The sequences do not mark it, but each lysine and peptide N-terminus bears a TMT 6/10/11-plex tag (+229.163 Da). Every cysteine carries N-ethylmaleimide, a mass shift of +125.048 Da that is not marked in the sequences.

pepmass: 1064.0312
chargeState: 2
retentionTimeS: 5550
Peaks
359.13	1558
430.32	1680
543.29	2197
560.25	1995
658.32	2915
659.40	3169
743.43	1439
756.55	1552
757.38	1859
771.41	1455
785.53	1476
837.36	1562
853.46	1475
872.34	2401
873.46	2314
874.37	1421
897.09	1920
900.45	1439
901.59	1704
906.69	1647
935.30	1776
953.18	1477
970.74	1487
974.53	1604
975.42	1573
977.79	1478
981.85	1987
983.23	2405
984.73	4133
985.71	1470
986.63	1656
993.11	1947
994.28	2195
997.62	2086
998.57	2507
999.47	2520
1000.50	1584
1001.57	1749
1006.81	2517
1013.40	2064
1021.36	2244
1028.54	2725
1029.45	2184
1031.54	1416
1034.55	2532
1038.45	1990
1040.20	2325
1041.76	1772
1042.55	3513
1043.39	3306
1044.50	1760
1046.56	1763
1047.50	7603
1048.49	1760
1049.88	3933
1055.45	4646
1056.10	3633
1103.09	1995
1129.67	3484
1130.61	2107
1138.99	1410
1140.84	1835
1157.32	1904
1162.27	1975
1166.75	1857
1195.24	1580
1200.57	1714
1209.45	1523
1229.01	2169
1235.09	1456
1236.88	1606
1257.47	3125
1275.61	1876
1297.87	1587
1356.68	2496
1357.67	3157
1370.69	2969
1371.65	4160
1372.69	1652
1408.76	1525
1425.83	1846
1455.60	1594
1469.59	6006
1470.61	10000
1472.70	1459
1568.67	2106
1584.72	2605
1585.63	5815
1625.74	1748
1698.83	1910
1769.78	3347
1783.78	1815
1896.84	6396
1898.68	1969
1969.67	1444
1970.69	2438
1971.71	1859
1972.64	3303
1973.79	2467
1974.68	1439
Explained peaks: 658.32: y_6; 757.38: y_7 +V; 970.74: y_9 +VN; 1356.68: y_12 +GCT; 1584.72: y_13 +C; 359.13: b_1 +E; 430.32: b_2 +A; 543.29: b_3 +L; 771.41: b_4 +C; 1157.32: b_7 +GCT; 1370.69: b_9 +VN; 1469.59: b_10 +V; 853.46: y_8-H2O; 1038.45: b_6-H2O; 743.43: a_4; 1028.54: a_6; 1055.45: parent-H2O++
Likeliest peptide: EALCGCTVNVPTLDGR
Conf.: 90%
Mods: only the fixed ones
Mass error: +6.5 ppm
Bond coverage: 7 of 15
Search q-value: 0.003
Protein match: DnaJ homolog subfamily B member 1 (Dnajb1, Q9QYJ3)
Precursor neutral mass: 2126.048 Da
Order not fixed by the main ion series: G5-T7, V8-N9, P11-R16

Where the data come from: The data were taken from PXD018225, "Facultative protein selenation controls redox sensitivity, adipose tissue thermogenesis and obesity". In terms of species, the sample is from Mus musculus. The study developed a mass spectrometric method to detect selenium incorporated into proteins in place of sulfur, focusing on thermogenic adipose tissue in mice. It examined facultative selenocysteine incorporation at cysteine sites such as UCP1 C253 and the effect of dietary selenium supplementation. Proteolytic enzyme: trypsin. How were the spectra acquired? On LTQ Orbitrap Velos, using CID. Expect fragment mass errors of up to 0.5 m/z.